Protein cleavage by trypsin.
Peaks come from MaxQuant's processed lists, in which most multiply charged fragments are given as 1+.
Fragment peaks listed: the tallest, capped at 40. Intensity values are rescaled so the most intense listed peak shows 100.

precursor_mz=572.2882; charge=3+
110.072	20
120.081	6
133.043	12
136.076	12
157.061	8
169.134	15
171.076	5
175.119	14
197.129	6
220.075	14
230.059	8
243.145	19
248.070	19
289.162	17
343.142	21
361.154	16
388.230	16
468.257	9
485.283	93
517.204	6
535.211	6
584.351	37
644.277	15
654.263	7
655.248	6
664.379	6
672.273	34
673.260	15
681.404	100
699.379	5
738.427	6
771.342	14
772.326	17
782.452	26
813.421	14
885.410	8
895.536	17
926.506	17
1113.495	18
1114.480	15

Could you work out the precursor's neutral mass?
Using (m/z − 1.00728) × 3, the mass is 1713.843 Da.

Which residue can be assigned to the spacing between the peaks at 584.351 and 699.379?
A difference of 115.028 is observed; it matches aspartate (D), residue mass 115.027.

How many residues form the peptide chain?
Residues: 16.

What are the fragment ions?
* 110.072 = imm H
* 136.076 = imm Y
* 169.134 = internal VP-CO
* 175.119 = y1
* 197.129 = internal VP
* 243.145 = y5^2
* 289.162 = y3
* 388.230 = y4
* 468.257 = y5-NH3
* 485.283 = y5
* 535.211 = b5-H2O
* 584.351 = y6
* 672.273 = b6-H2O
* 673.260 = b6-NH3
* 699.379 = y7
* 771.342 = b7-H2O
* 772.326 = b7-NH3
* 813.421 = y8
* 885.410 = b8-NH3
* 926.506 = y9
* 1113.495 = b10-H2O
* 1114.480 = b10-NH3

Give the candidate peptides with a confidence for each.
QSSYSHVINDVPVGGR
Certainty: 99%

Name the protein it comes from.
Sortilin-related receptor (LOC118267786, A0A9R0D2J0, Spodoptera frugiperda), residues 2124 to 2139; the same sequence is also encoded elsewhere (other genes: 1).

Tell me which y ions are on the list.
y1, y3, y4, y5, y6, y7, y8 and y9.